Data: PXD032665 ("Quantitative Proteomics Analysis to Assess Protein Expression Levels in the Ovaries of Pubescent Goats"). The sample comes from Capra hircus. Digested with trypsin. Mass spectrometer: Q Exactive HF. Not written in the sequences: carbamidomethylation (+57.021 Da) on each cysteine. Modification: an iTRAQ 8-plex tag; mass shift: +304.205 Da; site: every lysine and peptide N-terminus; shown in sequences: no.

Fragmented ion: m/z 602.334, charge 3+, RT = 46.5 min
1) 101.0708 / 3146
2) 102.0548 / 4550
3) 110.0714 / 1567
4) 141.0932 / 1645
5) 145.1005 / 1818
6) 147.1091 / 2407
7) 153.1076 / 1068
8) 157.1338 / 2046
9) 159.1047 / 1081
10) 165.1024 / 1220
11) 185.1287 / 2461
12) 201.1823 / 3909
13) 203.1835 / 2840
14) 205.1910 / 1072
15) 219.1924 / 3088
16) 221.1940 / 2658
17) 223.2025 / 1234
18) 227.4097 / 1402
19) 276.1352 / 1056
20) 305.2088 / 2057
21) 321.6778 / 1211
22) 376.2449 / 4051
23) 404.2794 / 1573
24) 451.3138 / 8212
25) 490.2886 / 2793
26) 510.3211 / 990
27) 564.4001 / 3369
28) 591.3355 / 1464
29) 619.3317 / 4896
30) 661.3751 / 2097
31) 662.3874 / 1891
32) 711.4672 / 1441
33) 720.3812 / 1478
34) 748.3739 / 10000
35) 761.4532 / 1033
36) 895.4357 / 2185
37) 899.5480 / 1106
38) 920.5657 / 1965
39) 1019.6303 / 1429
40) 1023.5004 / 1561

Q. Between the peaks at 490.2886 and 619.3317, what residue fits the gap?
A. With a residue mass of 129.0426, glutamate (E) matches the gap of 129.0431.

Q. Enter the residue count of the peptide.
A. It contains 10 residues.

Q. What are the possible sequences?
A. ANEEFQAFLK
Conf.: fairly high

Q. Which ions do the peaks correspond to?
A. imm Q (101.0708), imm E (102.0548), int FQ (276.1352), whole tag (305.2088), b1 (376.2449), y1 (451.3138), b2 (490.2886), y2 (564.4001), a3 (591.3355), b3 (619.3317), y3 (711.4672), a4 (720.3812), b4 (748.3739), b5 (895.4357), b6 (1023.5004)

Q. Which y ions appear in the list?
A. y1, y2 and y3.

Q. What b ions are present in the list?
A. b1, b2, b3, b4, b5 and b6.